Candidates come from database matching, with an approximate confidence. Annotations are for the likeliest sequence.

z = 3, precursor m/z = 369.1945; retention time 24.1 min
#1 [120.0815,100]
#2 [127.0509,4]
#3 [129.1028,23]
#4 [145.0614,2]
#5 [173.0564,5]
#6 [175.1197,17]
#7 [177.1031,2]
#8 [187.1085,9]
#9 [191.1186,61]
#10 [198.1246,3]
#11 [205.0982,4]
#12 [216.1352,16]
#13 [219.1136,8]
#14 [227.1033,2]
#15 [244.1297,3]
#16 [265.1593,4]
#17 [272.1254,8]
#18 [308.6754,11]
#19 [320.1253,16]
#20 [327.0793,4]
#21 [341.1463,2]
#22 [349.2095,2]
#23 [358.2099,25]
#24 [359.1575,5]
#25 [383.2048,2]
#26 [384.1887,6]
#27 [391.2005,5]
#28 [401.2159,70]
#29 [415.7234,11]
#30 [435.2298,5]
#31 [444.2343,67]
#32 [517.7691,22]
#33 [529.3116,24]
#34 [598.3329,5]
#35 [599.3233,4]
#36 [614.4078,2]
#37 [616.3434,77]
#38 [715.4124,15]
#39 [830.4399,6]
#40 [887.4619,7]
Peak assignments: y1 +R at 175.12, y3 +PE at 401.22, y4 +K at 529.31, y4++ at 265.16, y5 +S at 616.34, y5++ at 308.68, y6 +V at 715.41, y6++ at 358.21, y7 +D at 830.44, y7++ at 415.72, y8 +G at 887.46, y8++ at 444.23, y9++ +F at 517.77, b2 +AF at 219.11, y3-H2O at 383.20, y3-NH3 at 384.19, y5-H2O at 598.33, y5-NH3 at 599.32, y8-H2O++ at 435.23, a2 at 191.12, internal-GD-CO at 145.06, internal-GD at 173.06, internal-FG-CO at 177.10, internal-VS at 187.11, internal-SK-H2O at 198.12, internal-FG at 205.10, internal-SK at 216.14, internal-PE at 227.10, internal-GDV at 272.13, internal-FGD at 320.13, internal-GDVS at 359.16, Imm-F at 120.08
First choice: AFGDVSKPER (confidence 99%)
Modifications: none
Explained intensity: 93%
Cleavages seen: 8 of 9
Protein's organism: Homo sapiens
Measured neutral mass: 1104.562 Da
Order taken from the database: P8-E9

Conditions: Sampled organism(s): Homo sapiens. MS2 fragmentation method: HCD.